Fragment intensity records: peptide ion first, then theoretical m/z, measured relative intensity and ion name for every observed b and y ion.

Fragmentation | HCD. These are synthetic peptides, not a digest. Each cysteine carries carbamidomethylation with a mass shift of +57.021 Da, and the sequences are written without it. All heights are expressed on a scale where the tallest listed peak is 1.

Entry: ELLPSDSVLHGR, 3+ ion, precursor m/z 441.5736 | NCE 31
967.496 0.01 = y9
870.443 0.31 = y8
783.411 0.24 = y7
742.362 0.01 = b7
668.384 0.18 = y6
655.330 0.01 = b6
597.336 0.02 = y11^2
581.352 0.07 = y5
540.793 0.07 = y10^2
484.251 1.00 = y9^2
482.283 0.23 = y4
453.271 0.01 = b4
435.725 0.31 = y8^2
369.199 0.20 = y3
356.218 0.05 = b3
334.696 0.06 = y6^2
243.134 0.31 = b2
241.645 0.02 = y4^2
232.140 0.14 = y2
175.119 0.27 = y1

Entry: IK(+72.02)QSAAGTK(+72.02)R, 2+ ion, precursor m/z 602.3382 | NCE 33
1090.585 0.07 = y9
890.469 1.00 = y8
762.410 0.69 = y7
675.378 0.21 = y6
604.341 0.26 = y5
545.796 0.06 = y9^2
533.304 0.22 = y4
442.266 0.06 = b3
375.235 0.03 = y2
314.207 0.45 = b2
175.119 0.09 = y1

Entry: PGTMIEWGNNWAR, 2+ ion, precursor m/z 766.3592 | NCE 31
1434.658 0.19 = y12
1377.637 0.10 = y11
1286.562 0.01 = b11
1276.589 0.19 = y10
1145.549 0.56 = y9
1100.483 0.01 = b10
1032.465 1.00 = y8
986.440 0.01 = b9
903.422 0.82 = y7
872.397 0.03 = b8
815.376 0.06 = b7
717.343 0.66 = y6
689.322 0.01 = y11^2
660.321 0.10 = y5
629.296 0.12 = b6
573.278 0.03 = y9^2
546.278 0.06 = y4
516.736 0.01 = y8^2
500.254 0.18 = b5
452.215 0.03 = y7^2
432.235 0.08 = y3
387.170 0.59 = b4
359.175 0.25 = y6^2
256.129 0.80 = b3
246.156 0.12 = y2
175.119 0.28 = y1
155.081 0.43 = b2